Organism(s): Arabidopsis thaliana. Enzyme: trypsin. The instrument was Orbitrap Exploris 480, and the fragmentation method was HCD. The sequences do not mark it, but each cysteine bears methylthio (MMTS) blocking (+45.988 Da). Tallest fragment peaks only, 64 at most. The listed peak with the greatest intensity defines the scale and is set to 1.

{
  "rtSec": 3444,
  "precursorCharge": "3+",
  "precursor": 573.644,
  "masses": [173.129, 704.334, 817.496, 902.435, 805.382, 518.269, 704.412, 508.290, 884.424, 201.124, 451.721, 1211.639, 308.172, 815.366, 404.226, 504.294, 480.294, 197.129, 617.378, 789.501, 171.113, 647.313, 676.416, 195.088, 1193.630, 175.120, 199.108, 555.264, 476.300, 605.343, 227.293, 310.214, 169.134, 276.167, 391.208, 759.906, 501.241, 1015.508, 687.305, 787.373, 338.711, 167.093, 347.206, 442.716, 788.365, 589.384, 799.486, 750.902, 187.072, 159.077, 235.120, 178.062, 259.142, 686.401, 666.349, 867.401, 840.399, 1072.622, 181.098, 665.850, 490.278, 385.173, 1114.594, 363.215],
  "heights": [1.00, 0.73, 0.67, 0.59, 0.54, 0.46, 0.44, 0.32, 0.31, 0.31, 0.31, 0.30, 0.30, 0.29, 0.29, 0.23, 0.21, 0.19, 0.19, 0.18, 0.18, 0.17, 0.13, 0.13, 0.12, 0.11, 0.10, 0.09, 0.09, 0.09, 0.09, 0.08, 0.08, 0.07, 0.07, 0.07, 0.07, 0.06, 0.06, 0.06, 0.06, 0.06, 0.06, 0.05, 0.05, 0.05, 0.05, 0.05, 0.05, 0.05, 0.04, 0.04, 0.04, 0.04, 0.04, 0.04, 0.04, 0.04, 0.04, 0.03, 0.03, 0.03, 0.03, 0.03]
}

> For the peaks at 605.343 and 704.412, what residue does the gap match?
The residue mass of valine (V) is 99.068, which matches the gap of 99.069.

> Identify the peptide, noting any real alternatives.
SLIGHPVLPTGENGATR (very strong, 99%)

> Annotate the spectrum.
173.13 a2, 704.33 y7, 817.50 b8, 902.44 y9, 805.38 y8, 518.27 y5, 704.41 b7, 508.29 b5, 884.42 y9-H2O, 201.12 b2, 451.72 y9²⁺, 1211.64 y12, 308.17 int. IGH, 404.23 y4, 480.29 a5, 197.13 int. PV, 789.50 a8, 171.11 int. IG, 647.31 y6, 676.42 a7, 195.09 int. GH, 1193.63 y12-H2O, 175.12 y1, 199.11 int. PT, 605.34 b6, 310.21 int. PVL, 169.13 int. PV-CO, 276.17 y2, 391.21 int. GHPV, 759.91 y15²⁺, 501.24 y5-NH3, 687.31 y7-NH3, 787.37 y8-H2O, 167.09 int. GH-CO, 347.21 y3, 442.72 y9-H2O²⁺, 799.49 b8-H2O, 750.90 y15-H2O²⁺, 187.07 int. GE, 159.08 int. TG, 235.12 int. HP, 259.14 y2-NH3, 686.40 b7-H2O, 666.35 y13-H2O²⁺ M+1, 1072.62 b11, 181.10 int. PT-H2O, 665.85 y13-H2O²⁺, 490.28 b5-H2O, 385.17 int. PTGE, 1114.59 y11

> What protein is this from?
Dynamin-2A (DRP2A, Q9SE83), residues 57 to 73 (other genes whose proteins hold it: 7).